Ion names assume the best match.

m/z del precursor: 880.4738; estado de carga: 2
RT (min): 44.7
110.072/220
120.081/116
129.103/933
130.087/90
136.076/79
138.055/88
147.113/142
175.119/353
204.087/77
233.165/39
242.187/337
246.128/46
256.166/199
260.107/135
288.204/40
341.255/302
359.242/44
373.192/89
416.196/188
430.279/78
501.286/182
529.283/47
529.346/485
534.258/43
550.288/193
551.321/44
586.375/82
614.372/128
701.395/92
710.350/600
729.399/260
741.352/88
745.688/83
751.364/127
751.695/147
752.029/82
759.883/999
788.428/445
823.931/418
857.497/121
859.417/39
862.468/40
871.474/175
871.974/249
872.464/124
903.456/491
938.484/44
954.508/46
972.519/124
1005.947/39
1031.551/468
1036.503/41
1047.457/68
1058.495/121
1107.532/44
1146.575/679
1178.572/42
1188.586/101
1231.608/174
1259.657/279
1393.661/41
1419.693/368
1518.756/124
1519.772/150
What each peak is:
175.119,y1 +R
288.204,y2 +L
359.242,y3 +A
430.279,y4 +A
529.346,y5 +V
701.395,y7 +GD
788.428,y8 +S
903.456,y9 +D
1031.551,y10 +K
1146.575,y11 +D
1259.657,y12 +I
1419.693,y13 +C(cam)
710.350,y13 2+
1518.756,y14 +V
759.883,y14 2+
823.931,y15 2+ +K
242.187,b2 +IK
341.255,b3 +V
501.286,b4 +C(cam)
614.372,b5 +I
729.399,b6 +D
857.497,b7 +K
972.519,b8 +D
1231.608,b11 +SGD
751.364,y14-NH3 2+
954.508,b8-H2O
586.375,a5
871.474,parent-H2O 2+
256.166,int(AAL)
260.107,int(VC(cam))
373.192,int(VC(cam)I)
871.974,parent-H2O 2+ 13C
1519.772,y14 13C
Sequence: IKVC(cam)IDKDSGDVAALR 99%
Mods: carbamidomethylation on C4 | Molecular formula: C74H130N22O25S | Explained intensity: 72% | Protein match: Signal transducer and activator of transcription 3 (STAT3, P40763) | Location: 364-379 | Order not shown by the fragments: G10-D11

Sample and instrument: The sample was taken from Homo sapiens. Sample conditions: material: kidney tissue; method: LC-MS/MS, Q Exactive HF. The protein sample was treated with trypsin for digestion. Fragmentation = HCD.